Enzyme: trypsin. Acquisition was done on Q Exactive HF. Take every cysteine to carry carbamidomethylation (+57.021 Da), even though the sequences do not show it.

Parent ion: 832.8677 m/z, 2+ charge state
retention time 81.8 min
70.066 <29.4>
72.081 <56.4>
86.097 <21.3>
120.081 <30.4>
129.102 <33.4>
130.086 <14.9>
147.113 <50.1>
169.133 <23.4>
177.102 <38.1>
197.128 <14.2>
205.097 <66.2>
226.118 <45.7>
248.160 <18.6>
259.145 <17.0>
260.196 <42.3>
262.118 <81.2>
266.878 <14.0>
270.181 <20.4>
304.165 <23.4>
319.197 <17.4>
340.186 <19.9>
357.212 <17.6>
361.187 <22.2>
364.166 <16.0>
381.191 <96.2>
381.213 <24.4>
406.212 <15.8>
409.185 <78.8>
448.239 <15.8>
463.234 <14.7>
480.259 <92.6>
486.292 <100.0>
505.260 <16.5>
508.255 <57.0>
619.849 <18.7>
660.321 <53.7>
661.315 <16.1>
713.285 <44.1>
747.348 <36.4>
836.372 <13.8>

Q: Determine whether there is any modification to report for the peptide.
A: The answer is no.

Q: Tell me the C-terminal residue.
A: K, lysine.

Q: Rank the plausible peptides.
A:
1) GFGFVCYSSPDEATK | 0.99

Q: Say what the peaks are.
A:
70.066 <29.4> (imm P)
72.081 <56.4> (imm V)
86.097 <21.3> (none)
120.081 <30.4> (imm F)
129.102 <33.4> (y1-H2O)
130.086 <14.9> (y1-NH3)
147.113 <50.1> (y1)
169.133 <23.4> (none)
177.102 <38.1> (a2)
197.128 <14.2> (none)
205.097 <66.2> (b2)
226.118 <45.7> (none)
248.160 <18.6> (y2)
259.145 <17.0> (none)
260.196 <42.3> (none)
262.118 <81.2> (b3)
266.878 <14.0> (none)
270.181 <20.4> (none)
304.165 <23.4> (int(GFV))
319.197 <17.4> (y3)
340.186 <19.9> (none)
357.212 <17.6> (none)
361.187 <22.2> (none)
364.166 <16.0> (none)
381.191 <96.2> (a4)
381.213 <24.4> (none)
406.212 <15.8> (none)
409.185 <78.8> (b4)
448.239 <15.8> (y4)
463.234 <14.7> (none)
480.259 <92.6> (a5)
486.292 <100.0> (none)
505.260 <16.5> (none)
508.255 <57.0> (b5)
619.849 <18.7> (none)
660.321 <53.7> (y6)
661.315 <16.1> (none)
713.285 <44.1> (none)
747.348 <36.4> (y7)
836.372 <13.8> (none)

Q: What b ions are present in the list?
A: b2, b3, b4 and b5.

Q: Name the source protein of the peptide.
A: Polyadenylate-binding protein (CNAG_04441, J9VUR9), residues 373 to 387.

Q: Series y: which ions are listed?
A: y1, y2, y3, y4, y6 and y7.

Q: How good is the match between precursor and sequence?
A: Against the calculated m/z of 832.8667, the error is +1.2 ppm.